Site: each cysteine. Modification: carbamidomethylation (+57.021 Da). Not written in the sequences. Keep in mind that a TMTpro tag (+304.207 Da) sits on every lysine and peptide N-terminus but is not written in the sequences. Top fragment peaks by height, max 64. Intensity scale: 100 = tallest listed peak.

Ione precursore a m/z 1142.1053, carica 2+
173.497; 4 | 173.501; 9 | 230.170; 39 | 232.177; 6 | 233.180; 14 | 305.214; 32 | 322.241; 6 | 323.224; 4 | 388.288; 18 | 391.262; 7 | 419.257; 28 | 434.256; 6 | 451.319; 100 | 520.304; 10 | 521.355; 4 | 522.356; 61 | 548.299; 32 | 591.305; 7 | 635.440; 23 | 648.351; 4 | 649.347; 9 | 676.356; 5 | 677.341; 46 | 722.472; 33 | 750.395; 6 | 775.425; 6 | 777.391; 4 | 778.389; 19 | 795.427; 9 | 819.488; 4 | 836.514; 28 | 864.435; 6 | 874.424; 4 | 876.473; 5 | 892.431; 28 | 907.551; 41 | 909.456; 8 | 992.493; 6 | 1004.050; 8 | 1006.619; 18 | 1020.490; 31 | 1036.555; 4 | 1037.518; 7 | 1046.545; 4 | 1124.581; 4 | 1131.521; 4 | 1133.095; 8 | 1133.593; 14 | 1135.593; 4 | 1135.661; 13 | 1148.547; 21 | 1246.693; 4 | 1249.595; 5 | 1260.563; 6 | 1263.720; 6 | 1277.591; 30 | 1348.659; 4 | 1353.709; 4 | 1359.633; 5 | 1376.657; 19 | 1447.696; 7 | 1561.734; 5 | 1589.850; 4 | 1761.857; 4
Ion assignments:
mz,ion
451.32,y(1) +K
522.36,y(2) +A
635.44,y(3) +L
722.47,y(4) +S
836.51,y(5) +N
907.55,y(6) +A
1006.62,y(7) +V
1135.66,y(8) +E
1263.72,y(9) +Q
419.26,b(1) +N
548.30,b(2) +E
677.34,b(3) +E
778.39,b(4) +T
892.43,b(5) +N
1020.49,b(6) +Q
1148.55,b(7) +Q
1277.59,b(8) +E
1376.66,b(9) +V
1447.70,b(10) +A
1561.73,b(11) +N
1761.86,b(13) +SL
819.49,y(5)-NH3
1246.69,y(9)-NH3
1589.85,y(12)-NH3
795.43,y(12)-NH3++
874.42,b(5)-H2O
1131.52,b(7)-NH3
1260.56,b(8)-NH3
1359.63,b(9)-NH3
391.26,a(1)
520.30,a(2)
649.35,a(3)
750.40,a(4)
864.44,a(5)
992.49,a(6)
1249.60,a(8)
1348.66,a(9)
1133.10,p-H2O++
1133.59,p-NH3++
305.21,cleaved tag
Leading candidate: NEETNQQEVANSLAK - 0.99
Mods: only the fixed ones; Calculated monoisotopic mass: 2282.1999 Da; Precursor mass error: -1.7 ppm; Matched intensity: 80%; Bond coverage: 14 of 14; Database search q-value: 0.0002; Source protein: DnaJ heat shock protein family (Hsp40) member C13 (Dnajc13, A0A8I6AFJ7); Stretches of unproven order: none

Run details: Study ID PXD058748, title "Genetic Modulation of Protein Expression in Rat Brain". Sample organism: Rattus norvegicus. Experimental condition: material: whole brain. Proteins were proteolysed with trypsin. Data were collected with HCD fragmentation on Orbitrap Fusion.